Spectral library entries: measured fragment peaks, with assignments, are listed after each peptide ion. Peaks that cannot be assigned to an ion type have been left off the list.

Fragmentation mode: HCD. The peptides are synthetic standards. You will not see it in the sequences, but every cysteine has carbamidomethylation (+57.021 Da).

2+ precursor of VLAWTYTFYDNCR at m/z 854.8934
159.092, 33.76 <Imm-W>
175.119, 3.82 <y1>
185.165, 41.53 <a2>
213.160, 69.14 <b2>
230.129, 10.85 <internal AW-CO>
237.122, 2.45 <internal TY-CO>
258.124, 20.86 <internal AW>
260.140, 2.66 <internal WT-CO>
265.119, 2.47 <internal TY>
270.123, 3.74 <internal WT-H2O>
284.197, 51.12 <b3>
288.134, 7.46 <internal WT>
335.149, 4.74 <y2>
341.161, 6.92 <internal AWT-H2O>
359.171, 10.51 <internal AWT>
371.209, 4.21 <internal LAW>
442.281, 21.12 <a4>
449.192, 23.68 <y3>
470.276, 14.00 <b4>
472.254, 3.45 <internal LAWT>
543.327, 3.49 <a5>
553.314, 8.40 <b5-H2O>
564.219, 23.18 <y4>
569.737, 2.21 <y8++>
571.325, 9.29 <b5>
611.253, 10.30 <y9-H2O++>
704.292, 8.69 <y10-H2O++>
713.299, 8.38 <y10++>
716.376, 4.12 <b6-H2O>
727.283, 47.31 <y5>
734.391, 3.72 <b6>
739.811, 10.52 <y11-H2O++>
817.425, 2.30 <b7-H2O>
845.888, 6.65 <parent-H2O++>
874.351, 48.22 <y6>
975.399, 77.39 <y7>
1120.448, 3.22 <y8-H2O>
1138.462, 84.38 <y8>
1221.497, 5.30 <y9-H2O>
1239.510, 100.00 <y9>
1407.571, 2.39 <y10-H2O>
1425.590, 30.40 <y10>
1478.615, 2.21 <y11-H2O>
1496.628, 29.69 <y11>
Chance of being right: 99%

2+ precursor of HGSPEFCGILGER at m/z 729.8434
110.071, 23.74 <Imm-H>
120.081, 3.92 <Imm-F>
175.118, 8.60 <y1>
195.088, 57.39 <b2>
264.108, 7.93 <b3-H2O>
282.120, 43.50 <b3>
300.154, 4.53 <internal LGE>
361.183, 3.68 <y3>
474.262, 5.24 <y4>
589.287, 12.09 <y10++>
632.809, 10.26 <y11++>
655.283, 3.52 <b6>
661.313, 3.49 <y12++>
720.838, 100.00 <parent-H2O++>
804.401, 7.78 <y7>
951.476, 11.84 <y8>
985.420, 5.60 <b9>
1177.568, 71.00 <y10>
1264.602, 34.31 <y11>
1321.621, 31.16 <y12>
Chance of being right: 99%